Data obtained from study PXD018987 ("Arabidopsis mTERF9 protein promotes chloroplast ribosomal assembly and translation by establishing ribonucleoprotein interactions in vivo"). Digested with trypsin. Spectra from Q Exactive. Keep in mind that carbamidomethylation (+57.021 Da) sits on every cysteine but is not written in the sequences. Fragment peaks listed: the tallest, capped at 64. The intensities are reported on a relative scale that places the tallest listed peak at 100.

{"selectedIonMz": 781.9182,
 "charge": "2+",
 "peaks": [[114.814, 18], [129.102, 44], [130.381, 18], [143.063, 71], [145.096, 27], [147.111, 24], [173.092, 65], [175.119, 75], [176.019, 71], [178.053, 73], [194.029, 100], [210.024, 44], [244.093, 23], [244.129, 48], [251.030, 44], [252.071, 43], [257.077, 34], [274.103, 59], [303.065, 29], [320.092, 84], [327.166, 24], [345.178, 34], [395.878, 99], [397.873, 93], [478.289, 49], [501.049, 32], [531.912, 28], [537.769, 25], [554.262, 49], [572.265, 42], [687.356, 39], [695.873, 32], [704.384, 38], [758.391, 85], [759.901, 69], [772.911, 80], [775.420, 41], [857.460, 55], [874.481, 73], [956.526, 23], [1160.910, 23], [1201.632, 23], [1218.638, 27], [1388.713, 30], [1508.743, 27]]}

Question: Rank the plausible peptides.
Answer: TAATSSAVVAPERFR (near certain, 99%)

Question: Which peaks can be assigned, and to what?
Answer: y6-NH3 (758.39), prec-H2O 2+ (772.91), y1 (175.12), y7 (874.48), b2 (173.09), y7-NH3 (857.46), y3 (478.29), b3 (244.13), b7-H2O (572.27), y6 (775.42), y5-NH3 (687.36), y5 (704.38), b4 (345.18), y13 2+ (695.87), b14 (1388.71), a2 (145.10), b4-H2O (327.17), y8-NH3 (956.53), y11-NH3 (1201.63)

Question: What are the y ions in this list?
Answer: y1, y3, y5, y6, y7 and y13.

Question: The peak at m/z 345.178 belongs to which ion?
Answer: Assignment for m/z 345.178: b4, i.e. the first 4 residues (TAAT), charge 1+.